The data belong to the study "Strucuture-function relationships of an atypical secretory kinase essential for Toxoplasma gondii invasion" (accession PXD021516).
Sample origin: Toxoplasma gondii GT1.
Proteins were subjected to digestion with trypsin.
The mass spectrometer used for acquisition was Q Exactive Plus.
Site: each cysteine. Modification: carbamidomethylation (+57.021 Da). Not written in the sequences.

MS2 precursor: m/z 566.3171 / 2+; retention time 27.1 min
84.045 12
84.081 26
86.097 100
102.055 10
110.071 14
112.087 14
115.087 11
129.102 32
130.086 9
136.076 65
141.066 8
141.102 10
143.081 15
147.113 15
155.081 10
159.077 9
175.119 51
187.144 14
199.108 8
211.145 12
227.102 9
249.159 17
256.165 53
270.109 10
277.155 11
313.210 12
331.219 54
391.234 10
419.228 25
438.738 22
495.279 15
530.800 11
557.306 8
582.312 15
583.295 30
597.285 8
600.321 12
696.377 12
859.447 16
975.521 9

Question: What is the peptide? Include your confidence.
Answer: AAIYIGPDRR - 0.99

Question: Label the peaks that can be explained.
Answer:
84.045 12 none
84.081 26 none
86.097 100 immonium L/I
102.055 10 none
110.071 14 none
112.087 14 immonium R-NH3
115.087 11 a2
129.102 32 none
130.086 9 none
136.076 65 immonium Y
141.066 8 none
141.102 10 none
143.081 15 b2
147.113 15 none
155.081 10 internal GP
159.077 9 none
175.119 51 y1
187.144 14 none
199.108 8 none
211.145 12 none
227.102 9 none
249.159 17 internal IY-CO
256.165 53 b3
270.109 10 internal GPD
277.155 11 internal IY
313.210 12 y2-H2O
331.219 54 y2
391.234 10 a4
419.228 25 b4
438.738 22 y7++
495.279 15 y8++
530.800 11 y9++
557.306 8 precursor-H2O++
582.312 15 y5-H2O
583.295 30 y5-NH3
597.285 8 none
600.321 12 y5
696.377 12 y6-NH3
859.447 16 y7-NH3
975.521 9 none

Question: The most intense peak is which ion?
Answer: m/z 86.097 is labelled immonium L/I, which refers to the immonium ion of leucine or isoleucine.

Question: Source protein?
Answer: Putative peroxiredoxin 6 (TGGT1_309210, S7W128), residues 309 to 318.

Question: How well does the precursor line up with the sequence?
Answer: With a calculated m/z of 566.3171, the error comes to 0.0 ppm.

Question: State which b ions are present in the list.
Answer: b2, b3 and b4.